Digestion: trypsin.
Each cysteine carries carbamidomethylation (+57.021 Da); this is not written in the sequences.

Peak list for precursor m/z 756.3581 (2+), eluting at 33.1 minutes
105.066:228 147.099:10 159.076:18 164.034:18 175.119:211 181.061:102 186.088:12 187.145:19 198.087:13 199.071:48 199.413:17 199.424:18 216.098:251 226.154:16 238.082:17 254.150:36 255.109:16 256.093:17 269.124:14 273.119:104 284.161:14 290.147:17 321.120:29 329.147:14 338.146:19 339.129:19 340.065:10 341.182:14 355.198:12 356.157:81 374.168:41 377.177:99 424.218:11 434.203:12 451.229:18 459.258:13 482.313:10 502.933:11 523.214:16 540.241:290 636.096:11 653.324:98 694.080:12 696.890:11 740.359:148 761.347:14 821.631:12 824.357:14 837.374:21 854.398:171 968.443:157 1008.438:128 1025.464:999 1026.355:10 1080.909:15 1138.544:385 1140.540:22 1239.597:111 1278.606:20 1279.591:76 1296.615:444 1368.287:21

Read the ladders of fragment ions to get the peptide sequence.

Precursor: m/z 756.3581; charge: 2+; neutral mass: 1510.702 Da.

y series, read from the C-terminus, starting from water plus a proton (19.018):
y1 175.119: +156.101 = R
y2 290.147: +115.028 = D
y3 377.177: +87.030 = S
y4 540.241: +163.064 = Y
y5 653.324: +113.083 = L/I
y6 740.359: +87.035 = S
y7 854.398: +114.039 = N
y8 968.443: +114.045 = N
y9 1025.464: +57.021 = G
y10 1138.544: +113.080 = L/I
y11 1239.597: +101.053 = T
y12 1296.615: +57.018 = G
MH+ minus the last y ion: 215.09 = maybe N + T, or Q + S; order not shown

b series read N-terminus first; origin at a proton (1.007):
b2 216.098: +215.091 = maybe N + T, or Q + S; order not shown
b3 273.119: +57.021 = G
b4 374.168: +101.049 = T

Sequence with mass gaps: (215.091 Da)GTLGNNSLYSDR. Any L could be I.

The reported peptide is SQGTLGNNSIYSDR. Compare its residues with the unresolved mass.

- SQ: calculated 215.091, observed 215.091
Whole peptide: calculated 1510.701 Da, measured 1510.702.

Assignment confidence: very high, 99%
Fragment assignments: y1+ (175.12), y2+ (290.15), y3+ (377.18), y4+ (540.24), y5+ (653.32), y6+ (740.36), y7+ (854.40), y8+ (968.44), y9+ (1025.46), y10+ (1138.54), y11+ (1239.60), y12+ (1296.62), b2+ (216.10), b3+ (273.12), b4+ (374.17), y4-NH3+ (523.21), y7-NH3+ (837.37), y9-NH3+ (1008.44), y12-H2O+ (1278.61), y12-NH3+ (1279.59), b2-H2O+ (198.09), b2-NH3+ (199.07), b3-H2O+ (255.11), b3-NH3+ (256.09), b4-H2O+ (356.16), GT internal (159.08), QG internal (186.09)